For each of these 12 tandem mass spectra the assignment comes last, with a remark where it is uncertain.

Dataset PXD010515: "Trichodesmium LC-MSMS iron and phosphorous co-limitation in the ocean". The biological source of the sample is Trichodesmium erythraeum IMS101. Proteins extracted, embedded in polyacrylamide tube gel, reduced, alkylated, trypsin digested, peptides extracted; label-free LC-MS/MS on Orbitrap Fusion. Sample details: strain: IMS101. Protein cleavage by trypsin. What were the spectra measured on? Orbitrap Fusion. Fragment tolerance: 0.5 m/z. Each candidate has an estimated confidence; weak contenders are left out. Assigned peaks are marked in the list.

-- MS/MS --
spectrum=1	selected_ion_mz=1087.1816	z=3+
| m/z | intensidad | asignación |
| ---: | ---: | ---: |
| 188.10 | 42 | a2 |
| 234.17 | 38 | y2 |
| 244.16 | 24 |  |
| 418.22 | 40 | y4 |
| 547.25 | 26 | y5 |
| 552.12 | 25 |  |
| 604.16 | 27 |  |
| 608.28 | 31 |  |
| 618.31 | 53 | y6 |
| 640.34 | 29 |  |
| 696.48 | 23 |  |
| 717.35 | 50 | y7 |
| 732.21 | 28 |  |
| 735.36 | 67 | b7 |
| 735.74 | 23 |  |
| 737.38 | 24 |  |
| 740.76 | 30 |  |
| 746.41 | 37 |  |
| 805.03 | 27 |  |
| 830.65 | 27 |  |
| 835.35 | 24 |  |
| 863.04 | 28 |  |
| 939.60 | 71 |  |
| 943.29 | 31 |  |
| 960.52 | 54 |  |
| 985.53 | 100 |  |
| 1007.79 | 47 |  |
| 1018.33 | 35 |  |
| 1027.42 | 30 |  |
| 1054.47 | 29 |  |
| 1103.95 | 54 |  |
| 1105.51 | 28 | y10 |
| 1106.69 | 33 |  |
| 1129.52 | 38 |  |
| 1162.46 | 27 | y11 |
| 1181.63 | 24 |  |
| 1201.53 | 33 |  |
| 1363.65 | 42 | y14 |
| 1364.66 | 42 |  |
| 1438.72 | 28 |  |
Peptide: NTPDSGYSKPEYC[Carbamidomethyl]GVGAIGSGGM[Oxidation]LQVAEALSK (confidence 0.90)
Intensity explained: 28%; Bond coverage: 9 of 31; From protein: Monooxygenase, FAD-binding (Tery_3678, Q10YD5); Neutral mass: 3258.523 Da

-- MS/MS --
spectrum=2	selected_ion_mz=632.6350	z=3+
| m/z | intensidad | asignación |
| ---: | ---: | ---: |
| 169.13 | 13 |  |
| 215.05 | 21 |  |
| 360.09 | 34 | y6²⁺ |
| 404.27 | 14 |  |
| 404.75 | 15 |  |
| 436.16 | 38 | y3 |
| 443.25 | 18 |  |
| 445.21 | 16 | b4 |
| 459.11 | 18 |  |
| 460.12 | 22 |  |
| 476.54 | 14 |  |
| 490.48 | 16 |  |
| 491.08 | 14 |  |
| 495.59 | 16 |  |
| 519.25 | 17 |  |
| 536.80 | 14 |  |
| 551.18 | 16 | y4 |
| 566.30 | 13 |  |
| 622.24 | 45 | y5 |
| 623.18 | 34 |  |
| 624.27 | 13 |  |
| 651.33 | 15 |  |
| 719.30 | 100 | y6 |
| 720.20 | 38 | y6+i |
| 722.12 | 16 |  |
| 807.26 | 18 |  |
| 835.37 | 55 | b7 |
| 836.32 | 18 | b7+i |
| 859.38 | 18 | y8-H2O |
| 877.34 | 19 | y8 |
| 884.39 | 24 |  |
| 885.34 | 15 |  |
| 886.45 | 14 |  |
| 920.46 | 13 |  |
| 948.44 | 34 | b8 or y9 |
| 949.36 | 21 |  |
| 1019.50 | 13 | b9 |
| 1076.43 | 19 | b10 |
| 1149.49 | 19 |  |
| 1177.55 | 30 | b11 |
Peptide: LSEDRYAIAGTPADC[Carbamidomethyl]TR (confidence 0.99)
Intensity explained: 54%; Bond coverage: 8 of 16; From protein: 5'-nucleotidase (Tery_2384, Q112H0); Neutral mass: 1894.883 Da

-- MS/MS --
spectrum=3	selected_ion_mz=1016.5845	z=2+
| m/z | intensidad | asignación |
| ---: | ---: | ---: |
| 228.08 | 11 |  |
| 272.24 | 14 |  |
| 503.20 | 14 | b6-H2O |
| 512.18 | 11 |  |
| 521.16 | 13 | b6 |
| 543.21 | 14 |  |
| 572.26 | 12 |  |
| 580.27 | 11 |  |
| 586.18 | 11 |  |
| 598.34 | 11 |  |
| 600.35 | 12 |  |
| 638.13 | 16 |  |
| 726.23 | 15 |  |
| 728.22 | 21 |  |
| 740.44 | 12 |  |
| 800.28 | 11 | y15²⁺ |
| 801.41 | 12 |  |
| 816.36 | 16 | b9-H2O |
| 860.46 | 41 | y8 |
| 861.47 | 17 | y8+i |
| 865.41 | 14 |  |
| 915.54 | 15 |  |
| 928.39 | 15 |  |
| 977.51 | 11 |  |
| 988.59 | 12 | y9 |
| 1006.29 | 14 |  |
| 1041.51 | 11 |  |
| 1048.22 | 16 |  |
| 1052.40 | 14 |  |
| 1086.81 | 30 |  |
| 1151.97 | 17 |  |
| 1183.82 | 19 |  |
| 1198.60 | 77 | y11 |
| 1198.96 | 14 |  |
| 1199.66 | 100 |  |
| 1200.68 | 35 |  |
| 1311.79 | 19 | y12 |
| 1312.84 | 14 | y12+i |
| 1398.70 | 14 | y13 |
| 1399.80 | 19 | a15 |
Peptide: GVYGGSLSIPIKPTGALVFR (confidence 0.90)
Intensity explained: 35%; Bond coverage: 7 of 19; From protein: DUF6603 domain-containing protein (Tery_1092, Q116W6); Neutral mass: 2031.154 Da

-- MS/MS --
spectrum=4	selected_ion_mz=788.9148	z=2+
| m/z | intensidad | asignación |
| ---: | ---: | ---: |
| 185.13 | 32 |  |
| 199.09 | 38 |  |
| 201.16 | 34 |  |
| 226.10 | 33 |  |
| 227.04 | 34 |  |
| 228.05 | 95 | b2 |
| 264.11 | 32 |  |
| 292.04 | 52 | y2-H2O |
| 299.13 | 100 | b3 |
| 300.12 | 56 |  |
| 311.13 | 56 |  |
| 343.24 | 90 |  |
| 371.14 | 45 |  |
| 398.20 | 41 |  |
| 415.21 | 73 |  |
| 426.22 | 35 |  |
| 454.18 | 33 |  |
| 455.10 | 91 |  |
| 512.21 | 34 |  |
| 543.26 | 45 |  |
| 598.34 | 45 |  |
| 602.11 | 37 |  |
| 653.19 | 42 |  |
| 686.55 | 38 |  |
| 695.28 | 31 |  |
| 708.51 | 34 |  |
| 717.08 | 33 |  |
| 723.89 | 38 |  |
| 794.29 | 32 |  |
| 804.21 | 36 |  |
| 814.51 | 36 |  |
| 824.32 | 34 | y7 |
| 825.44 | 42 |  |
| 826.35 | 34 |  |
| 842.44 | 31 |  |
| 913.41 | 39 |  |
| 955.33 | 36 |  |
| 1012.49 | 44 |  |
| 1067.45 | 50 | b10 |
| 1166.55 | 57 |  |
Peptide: INAIVIEGEQEAYK (confidence 0.90)
Intensity explained: 18%; Bond coverage: 4 of 13; From protein: Aldehyde decarbonylase (Tery_2280, Q112R8); Neutral mass: 1575.815 Da

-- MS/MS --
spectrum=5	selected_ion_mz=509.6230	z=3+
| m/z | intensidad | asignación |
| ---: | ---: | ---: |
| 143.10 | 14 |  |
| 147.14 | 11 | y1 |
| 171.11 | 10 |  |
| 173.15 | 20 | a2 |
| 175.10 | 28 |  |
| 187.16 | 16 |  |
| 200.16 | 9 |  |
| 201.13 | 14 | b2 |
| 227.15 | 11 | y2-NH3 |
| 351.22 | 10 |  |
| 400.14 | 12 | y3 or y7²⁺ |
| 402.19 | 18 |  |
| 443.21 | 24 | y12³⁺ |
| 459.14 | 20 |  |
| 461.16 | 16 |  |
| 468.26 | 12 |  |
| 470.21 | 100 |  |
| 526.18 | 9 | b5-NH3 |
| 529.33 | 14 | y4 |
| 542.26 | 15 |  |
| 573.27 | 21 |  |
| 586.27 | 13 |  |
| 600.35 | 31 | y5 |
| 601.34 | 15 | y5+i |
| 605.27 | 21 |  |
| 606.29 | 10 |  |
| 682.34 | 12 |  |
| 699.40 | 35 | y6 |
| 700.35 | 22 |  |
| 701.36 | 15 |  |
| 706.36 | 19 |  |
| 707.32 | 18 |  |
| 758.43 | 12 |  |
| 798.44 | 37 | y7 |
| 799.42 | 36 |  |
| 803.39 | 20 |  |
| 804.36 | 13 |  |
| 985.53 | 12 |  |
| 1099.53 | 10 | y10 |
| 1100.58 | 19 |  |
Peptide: ISNIDSVVVAERPK (confidence 0.99)
Intensity explained: 31%; Bond coverage: 7 of 13; From protein: 2-C-methyl-D-erythritol 2,4-cyclodiphosphate synthase (ispF, Q10VP5); Neutral mass: 1525.847 Da

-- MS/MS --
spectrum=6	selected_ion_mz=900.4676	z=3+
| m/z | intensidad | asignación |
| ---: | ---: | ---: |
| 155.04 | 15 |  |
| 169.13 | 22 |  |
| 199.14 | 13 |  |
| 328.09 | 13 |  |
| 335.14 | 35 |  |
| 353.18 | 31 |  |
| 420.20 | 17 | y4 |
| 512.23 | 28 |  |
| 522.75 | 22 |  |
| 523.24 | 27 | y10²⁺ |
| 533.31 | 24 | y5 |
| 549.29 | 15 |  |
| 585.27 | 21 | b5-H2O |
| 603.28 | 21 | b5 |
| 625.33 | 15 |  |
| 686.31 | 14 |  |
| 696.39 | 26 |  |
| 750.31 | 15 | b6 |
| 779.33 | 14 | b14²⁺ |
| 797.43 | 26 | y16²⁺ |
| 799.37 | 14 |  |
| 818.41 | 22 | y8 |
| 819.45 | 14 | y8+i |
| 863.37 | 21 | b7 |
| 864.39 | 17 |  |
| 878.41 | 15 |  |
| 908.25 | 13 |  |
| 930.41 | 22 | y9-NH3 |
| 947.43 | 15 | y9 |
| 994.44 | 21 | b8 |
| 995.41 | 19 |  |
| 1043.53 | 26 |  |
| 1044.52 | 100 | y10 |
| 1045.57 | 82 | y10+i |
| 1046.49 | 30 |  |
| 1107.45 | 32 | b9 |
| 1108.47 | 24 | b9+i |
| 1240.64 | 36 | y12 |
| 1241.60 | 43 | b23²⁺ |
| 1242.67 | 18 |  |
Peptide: MDDKLM[Oxidation]LMIPGPTPVPETALLAMAK (confidence 0.90)
Intensity explained: 60%; Bond coverage: 13 of 24; From protein: Serine--glyoxylate transaminase (Tery_3167, Q10ZM9); Neutral mass: 2698.381 Da

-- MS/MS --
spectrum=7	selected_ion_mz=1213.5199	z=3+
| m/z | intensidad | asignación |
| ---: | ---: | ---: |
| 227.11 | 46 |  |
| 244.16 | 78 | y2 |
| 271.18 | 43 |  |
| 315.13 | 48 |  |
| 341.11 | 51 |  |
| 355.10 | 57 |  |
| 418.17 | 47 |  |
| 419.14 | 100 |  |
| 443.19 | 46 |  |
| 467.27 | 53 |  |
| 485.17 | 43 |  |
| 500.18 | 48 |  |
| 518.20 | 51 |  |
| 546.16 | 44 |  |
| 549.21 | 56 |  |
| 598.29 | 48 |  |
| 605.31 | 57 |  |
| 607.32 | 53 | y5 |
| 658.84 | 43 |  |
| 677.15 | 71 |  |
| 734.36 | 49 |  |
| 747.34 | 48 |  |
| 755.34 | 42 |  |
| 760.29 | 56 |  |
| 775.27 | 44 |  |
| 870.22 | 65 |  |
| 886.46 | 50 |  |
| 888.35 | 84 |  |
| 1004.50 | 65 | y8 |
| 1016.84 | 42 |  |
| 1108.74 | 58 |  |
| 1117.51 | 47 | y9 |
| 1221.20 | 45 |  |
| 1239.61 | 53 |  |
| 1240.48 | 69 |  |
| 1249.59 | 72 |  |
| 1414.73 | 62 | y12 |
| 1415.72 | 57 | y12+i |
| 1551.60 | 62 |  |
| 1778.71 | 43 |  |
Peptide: SDNVGGTWHDNTYPSC[Carbamidomethyl]GC[Carbamidomethyl]DTPSILYSFSFEPK (confidence 0.60)
Neutral mass: 3637.538 Da

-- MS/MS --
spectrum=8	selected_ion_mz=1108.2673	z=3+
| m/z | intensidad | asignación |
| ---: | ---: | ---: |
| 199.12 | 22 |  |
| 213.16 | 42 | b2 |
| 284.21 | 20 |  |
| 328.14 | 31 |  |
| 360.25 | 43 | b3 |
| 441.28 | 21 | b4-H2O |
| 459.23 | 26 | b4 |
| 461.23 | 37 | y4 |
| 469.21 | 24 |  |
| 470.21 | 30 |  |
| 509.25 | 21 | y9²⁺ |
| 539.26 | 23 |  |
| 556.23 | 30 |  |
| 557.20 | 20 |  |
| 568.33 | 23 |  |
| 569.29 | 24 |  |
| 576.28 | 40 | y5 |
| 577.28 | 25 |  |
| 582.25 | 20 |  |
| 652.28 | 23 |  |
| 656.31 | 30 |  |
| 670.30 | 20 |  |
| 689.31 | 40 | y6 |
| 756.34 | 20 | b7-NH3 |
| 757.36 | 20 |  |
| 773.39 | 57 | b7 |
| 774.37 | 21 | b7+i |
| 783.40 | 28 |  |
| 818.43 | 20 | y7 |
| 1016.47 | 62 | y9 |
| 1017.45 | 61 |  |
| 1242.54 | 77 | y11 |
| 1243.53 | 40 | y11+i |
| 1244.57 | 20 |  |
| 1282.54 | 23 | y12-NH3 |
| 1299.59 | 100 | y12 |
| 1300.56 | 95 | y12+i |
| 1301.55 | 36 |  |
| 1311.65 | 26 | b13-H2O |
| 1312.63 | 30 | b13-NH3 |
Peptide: VLFVGQEPASTLSLILGANIGPEPTEIDSNLK (confidence 0.90)
Intensity explained: 61%; Bond coverage: 11 of 31; From protein: Anion-transporting ATPase (Tery_0875, Q117P6); Neutral mass: 3321.780 Da

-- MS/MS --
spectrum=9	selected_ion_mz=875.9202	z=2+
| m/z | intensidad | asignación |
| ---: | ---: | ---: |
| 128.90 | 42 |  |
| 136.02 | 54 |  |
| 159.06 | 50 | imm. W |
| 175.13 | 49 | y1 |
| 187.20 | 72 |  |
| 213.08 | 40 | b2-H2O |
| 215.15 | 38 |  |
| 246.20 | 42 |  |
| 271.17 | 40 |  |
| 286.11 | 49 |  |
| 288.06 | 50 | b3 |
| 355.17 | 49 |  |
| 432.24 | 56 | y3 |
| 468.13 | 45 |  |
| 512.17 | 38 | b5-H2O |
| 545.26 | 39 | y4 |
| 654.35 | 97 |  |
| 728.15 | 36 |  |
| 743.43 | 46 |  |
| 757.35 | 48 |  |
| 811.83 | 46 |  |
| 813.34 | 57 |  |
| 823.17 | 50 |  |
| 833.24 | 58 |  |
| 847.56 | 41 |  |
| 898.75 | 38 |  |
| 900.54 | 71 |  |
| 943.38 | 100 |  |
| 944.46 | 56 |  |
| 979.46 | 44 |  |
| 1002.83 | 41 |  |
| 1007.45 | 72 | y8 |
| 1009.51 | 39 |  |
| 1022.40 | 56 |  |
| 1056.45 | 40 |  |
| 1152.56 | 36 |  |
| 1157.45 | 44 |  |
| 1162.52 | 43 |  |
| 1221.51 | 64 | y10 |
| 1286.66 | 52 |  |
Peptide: ETGIETIGEM[Oxidation]ELAWR (confidence 0.99)
Intensity explained: 22%; Bond coverage: 6 of 14; From protein: UDP-N-acetylmuramoylalanine--D-glutamate ligase (murD, Q10WA5); Neutral mass: 1749.826 Da

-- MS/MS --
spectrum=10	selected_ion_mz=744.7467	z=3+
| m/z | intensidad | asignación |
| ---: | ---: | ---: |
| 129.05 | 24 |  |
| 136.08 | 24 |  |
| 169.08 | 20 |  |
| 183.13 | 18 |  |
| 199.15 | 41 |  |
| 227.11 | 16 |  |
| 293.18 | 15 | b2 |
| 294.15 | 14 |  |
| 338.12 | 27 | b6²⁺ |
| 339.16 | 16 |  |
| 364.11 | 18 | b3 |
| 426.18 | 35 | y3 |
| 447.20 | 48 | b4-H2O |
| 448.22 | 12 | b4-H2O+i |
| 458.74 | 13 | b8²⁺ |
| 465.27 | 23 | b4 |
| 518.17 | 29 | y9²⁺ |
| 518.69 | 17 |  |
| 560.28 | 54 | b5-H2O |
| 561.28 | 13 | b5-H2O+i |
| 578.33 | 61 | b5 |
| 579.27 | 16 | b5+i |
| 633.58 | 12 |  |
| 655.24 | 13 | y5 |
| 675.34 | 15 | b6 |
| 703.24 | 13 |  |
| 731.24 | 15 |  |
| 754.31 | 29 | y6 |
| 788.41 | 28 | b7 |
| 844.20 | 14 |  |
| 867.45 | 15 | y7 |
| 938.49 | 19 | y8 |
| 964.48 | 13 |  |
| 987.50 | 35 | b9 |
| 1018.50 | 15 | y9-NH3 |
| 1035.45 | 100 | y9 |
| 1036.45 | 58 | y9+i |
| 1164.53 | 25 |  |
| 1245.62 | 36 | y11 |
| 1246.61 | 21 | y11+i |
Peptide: [Acetyl]-IHATLPIQAPIPAIVNDHNR (confidence 0.99)
Intensity explained: 72%; Bond coverage: 14 of 19; From protein: Ribose-phosphate pyrophosphokinase (prs, Q118N3); Neutral mass: 2231.218 Da

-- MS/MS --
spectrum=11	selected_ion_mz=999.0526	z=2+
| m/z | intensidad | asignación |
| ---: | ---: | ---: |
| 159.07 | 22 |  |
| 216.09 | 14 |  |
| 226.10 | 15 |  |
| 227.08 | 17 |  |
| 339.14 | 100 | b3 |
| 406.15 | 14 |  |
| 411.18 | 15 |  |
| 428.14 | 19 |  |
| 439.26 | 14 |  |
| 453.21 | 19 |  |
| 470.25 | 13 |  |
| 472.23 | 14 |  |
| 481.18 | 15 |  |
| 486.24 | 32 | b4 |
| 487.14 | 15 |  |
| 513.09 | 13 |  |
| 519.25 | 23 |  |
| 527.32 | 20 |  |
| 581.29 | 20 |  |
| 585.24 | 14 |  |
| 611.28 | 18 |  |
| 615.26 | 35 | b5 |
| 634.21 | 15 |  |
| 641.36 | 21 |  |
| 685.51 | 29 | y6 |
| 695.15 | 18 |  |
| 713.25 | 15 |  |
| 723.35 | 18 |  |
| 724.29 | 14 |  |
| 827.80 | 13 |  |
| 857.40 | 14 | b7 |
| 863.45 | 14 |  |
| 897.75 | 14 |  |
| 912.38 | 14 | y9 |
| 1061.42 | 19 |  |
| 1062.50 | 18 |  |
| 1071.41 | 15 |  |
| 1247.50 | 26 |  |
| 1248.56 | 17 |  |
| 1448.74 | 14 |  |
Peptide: [Gln->pyro-Glu]-QVQFELEDLGAVALLLQK (confidence 0.90)
Intensity explained: 28%; Bond coverage: 6 of 17; From protein: AMP-dependent synthetase and ligase (Tery_3820, Q10Y10); Neutral mass: 1996.091 Da

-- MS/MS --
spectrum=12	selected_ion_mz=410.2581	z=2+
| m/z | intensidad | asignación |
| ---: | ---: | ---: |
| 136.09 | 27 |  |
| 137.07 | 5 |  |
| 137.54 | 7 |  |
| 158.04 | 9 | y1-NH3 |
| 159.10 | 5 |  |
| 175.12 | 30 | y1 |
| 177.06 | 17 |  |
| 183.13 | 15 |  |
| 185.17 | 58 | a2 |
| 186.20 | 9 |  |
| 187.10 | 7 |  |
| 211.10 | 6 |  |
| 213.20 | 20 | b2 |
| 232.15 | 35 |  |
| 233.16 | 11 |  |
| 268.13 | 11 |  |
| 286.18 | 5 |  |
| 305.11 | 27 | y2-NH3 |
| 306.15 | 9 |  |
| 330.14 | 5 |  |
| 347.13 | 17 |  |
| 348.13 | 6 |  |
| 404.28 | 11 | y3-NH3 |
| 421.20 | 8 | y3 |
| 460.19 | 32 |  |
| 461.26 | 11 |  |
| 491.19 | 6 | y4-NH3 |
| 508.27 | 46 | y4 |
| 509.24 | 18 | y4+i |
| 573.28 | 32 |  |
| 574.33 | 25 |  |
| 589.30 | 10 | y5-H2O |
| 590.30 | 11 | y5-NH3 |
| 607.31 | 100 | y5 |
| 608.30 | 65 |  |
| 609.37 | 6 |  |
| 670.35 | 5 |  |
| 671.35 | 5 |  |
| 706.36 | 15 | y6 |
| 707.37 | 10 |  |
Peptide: LVVSVFR (confidence 0.99)
Intensity explained: 49%; Bond coverage: 5 of 6; From protein: Alanine--tRNA ligase (alaS, Q10VG8); Neutral mass: 818.502 Da